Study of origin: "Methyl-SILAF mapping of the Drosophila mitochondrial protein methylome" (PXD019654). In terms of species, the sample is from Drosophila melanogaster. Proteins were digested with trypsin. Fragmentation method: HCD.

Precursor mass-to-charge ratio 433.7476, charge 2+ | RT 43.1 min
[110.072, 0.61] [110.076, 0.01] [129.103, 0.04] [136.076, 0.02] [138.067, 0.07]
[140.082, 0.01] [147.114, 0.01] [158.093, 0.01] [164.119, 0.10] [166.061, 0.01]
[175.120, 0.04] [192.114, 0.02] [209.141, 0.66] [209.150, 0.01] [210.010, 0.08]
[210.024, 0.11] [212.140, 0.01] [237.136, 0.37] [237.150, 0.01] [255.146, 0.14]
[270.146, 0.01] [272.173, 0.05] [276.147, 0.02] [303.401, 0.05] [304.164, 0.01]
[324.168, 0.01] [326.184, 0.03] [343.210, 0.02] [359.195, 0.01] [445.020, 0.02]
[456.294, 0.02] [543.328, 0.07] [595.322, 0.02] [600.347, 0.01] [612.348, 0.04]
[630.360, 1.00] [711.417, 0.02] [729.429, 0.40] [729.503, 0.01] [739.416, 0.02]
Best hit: HVSSLAPR
Confidence in the match: 99%
Elemental formula: C37H63N13O11 | Calculated monoisotopic mass: 865.4770 Da | Mass error: +4.2 ppm | Matched intensity: 84% | Order not shown by the fragments: none
Peaks accounted for: 110.072 (H immonium), 158.093 (y1-NH3), 175.120 (y1), 209.141 (a2), 237.136 (b2), 255.146 (y2-NH3), 272.173 (y2), 324.168 (b3), 326.184 (y3-NH3), 343.210 (y3), 359.195 (int(SSLA)), 456.294 (y4), 543.328 (y5), 595.322 (b6), 612.348 (y6-H2O), 630.360 (y6), 711.417 (y7-H2O), 729.429 (y7)